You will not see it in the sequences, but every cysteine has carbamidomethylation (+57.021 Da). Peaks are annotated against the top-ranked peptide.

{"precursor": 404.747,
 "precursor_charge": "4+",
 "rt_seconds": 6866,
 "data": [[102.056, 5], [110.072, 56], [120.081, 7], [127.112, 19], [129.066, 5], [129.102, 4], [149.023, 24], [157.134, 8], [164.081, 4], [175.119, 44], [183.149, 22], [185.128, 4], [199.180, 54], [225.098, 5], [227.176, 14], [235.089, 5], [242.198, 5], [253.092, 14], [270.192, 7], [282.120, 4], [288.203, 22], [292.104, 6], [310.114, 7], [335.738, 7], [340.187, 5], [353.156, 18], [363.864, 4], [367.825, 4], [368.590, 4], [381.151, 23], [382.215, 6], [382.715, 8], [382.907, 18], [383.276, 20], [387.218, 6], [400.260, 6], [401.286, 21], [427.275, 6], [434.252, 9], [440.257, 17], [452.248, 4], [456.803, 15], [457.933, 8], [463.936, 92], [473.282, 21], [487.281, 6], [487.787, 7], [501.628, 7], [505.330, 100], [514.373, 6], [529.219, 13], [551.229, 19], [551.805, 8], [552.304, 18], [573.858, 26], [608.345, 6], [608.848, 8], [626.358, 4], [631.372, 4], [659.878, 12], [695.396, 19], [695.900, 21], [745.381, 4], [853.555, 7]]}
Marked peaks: nothing assigned
Sequences that fit: no reliable match

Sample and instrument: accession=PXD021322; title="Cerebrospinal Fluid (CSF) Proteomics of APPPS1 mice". The sample was obtained from Mus musculus. The sample: material: cerebrospinal fluid; time: adult. Protease: trypsin. The instrument in this experiment was Q Exactive; ions were fragmented by HCD.